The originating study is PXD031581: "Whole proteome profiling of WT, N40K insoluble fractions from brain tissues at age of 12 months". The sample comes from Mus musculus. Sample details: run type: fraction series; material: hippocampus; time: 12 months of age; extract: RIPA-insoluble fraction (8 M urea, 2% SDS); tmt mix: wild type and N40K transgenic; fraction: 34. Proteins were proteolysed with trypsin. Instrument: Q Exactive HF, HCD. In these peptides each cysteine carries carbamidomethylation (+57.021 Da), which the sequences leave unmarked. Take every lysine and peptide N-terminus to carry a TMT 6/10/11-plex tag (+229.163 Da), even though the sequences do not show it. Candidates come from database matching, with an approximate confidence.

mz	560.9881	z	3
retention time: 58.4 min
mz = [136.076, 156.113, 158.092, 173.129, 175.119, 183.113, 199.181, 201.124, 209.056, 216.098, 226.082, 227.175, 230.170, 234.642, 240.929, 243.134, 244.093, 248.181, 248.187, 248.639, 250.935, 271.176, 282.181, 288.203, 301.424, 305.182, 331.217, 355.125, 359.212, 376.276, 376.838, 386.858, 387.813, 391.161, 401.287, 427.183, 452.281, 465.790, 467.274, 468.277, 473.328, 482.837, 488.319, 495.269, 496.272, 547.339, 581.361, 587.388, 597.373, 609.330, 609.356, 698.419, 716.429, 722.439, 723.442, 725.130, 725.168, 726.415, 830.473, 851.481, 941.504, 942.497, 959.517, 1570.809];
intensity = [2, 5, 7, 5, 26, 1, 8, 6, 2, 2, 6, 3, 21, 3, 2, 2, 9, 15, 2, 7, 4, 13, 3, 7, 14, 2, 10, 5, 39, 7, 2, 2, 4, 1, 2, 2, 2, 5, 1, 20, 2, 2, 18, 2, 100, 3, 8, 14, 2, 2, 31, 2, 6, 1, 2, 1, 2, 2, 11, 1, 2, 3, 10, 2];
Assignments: 175.12 -> y1+ +R; 288.20 -> y2+ +L; 401.29 -> y3+ +I; 488.32 -> y4+ +S; 587.39 -> y5+ +V; 716.43 -> y6+ +E; 830.47 -> y7+ +N; 959.52 -> y8+ +E; 359.21 -> b1+ +E; 496.27 -> b2+ +H; 248.64 -> b2++; 609.36 -> b3+ +L; 305.18 -> b3++; 722.44 -> b4+ +I; 851.48 -> b5+ +E; 158.09 -> y1-NH3+; 271.18 -> y2-NH3+; 698.42 -> y6-H2O+; 941.50 -> y8-H2O+; 942.50 -> y8-NH3+; 331.22 -> a1+; 468.28 -> a2+; 581.36 -> a3+; 173.13 -> internal SI-CO; 183.11 -> internal SI-H2O; 199.18 -> internal LI-CO; 201.12 -> internal SI; 216.10 -> internal EN-CO; 226.08 -> internal EN-H2O; 227.18 -> internal LI; 243.13 -> internal IE; 244.09 -> internal EN; 230.17 -> whole tag
Match: EHLIENEVSILR
Certainty: high
Modifications: only the fixed ones; Molecular formula: C71[13C]4H126N19[15N]O23; Cleavages seen: 11 of 11; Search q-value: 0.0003; From protein: Serine/threonine-protein kinase DCLK2 (Dclk2, Q6PGN3); Residues: 433-444; Precursor neutral mass: 1679.942 Da; Stretches of unproven order: none